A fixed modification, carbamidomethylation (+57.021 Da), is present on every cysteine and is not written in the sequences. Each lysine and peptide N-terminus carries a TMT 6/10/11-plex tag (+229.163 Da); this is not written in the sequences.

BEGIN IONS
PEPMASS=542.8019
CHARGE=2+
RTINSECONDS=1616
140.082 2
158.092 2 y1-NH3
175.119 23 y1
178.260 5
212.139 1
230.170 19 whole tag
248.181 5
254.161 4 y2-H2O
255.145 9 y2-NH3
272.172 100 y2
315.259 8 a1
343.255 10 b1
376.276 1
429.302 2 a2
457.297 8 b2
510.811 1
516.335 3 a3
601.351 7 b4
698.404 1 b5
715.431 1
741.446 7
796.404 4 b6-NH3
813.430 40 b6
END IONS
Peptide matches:
1. INSGPDPR, very high, 99%
Molecular formula: C43[13C]4H78N13[15N]O15
Calculated mass: 1083.5876 Da
Error: +1.6 ppm
Matched intensity: 91%
Bond coverage: 6 of 7
Residues the ladder does not order: S3-G4

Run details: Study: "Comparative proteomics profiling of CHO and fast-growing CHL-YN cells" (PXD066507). The sample was obtained from Cricetulus griseus. RIPA lysis, DTT/iodoacetamide, SP3 cleanup, on-bead trypsin digestion, TMT10plex labelling, pooling, basic reversed-phase fractionation into 24 fractions; nanoLC C18 90 min gradient, Orbitrap Fusion Lumos, data-dependent top-15 HCD MS2. Sample conditions: tmt channels: CHO-K1-IgG cells, CHL-YN-IgG cells, lung tissue (triplicates); fraction: 12. Proteins were proteolysed with trypsin. The peptide ions were fragmented by HCD; the mass spectrometer was Orbitrap Fusion Lumos.